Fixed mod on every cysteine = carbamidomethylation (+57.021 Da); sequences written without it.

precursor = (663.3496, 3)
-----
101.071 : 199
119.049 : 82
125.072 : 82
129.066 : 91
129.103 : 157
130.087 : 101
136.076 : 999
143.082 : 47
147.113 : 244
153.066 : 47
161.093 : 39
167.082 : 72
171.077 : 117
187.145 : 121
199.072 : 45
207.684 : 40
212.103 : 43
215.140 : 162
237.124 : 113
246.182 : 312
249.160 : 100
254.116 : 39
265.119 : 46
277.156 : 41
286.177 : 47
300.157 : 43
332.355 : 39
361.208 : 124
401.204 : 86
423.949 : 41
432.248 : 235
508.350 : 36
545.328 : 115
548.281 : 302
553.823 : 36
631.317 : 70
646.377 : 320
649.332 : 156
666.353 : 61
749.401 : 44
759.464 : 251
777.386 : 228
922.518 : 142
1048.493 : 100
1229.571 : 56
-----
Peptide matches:
1. RLYDTQTSTYITLADVK | 99%
PTMs: none | Elemental formula: C88H142N22O30 | Error: +0.4 ppm | Share of listed intensity explained: 83% | Bond coverage: 11 of 16 | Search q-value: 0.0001 | Source protein: Polyhydroxyalkanoate synthesis repressor PhaR (phaR, Q0KBP6) | Position in protein: 19-35 | Precursor neutral mass: 1987.027 Da
Explained peaks: 101.071 = imm. Q, 129.103 = y1-H2O, 130.087 = y1-NH3, 136.076 = imm. Y, 147.113 = y1, 187.145 = internal IT-CO, 215.140 = internal IT, 237.124 = internal TY-CO, 246.182 = y2, 249.160 = internal LY-CO, 265.119 = internal TY, 277.156 = internal LY, 286.177 = internal TLA, 300.157 = internal LAD, 361.208 = y3, 401.204 = internal TLAD, 432.248 = y4, 545.328 = y5, 548.281 = b4, 631.317 = b5-H2O, 646.377 = y6, 649.332 = b5, 759.464 = y7, 777.386 = b6, 922.518 = y8, 1048.493 = b9-H2O, 1229.571 = b10

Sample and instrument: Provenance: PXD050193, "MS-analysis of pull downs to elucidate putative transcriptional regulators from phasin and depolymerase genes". The sample under study is from Cupriavidus necator H16. The sample: strain: Re2058/pCB113 (derived from H16); material: promoter pull-down eluate from crude protein extract; medium: mineral salts medium with canola oil and urea; treatment: promoter DNA pull-down. The protein sample was treated with trypsin for digestion. Spectra from Q Exactive HF. Fragment m/z values are singly charged equivalents where a charge could be assigned, and as recorded otherwise.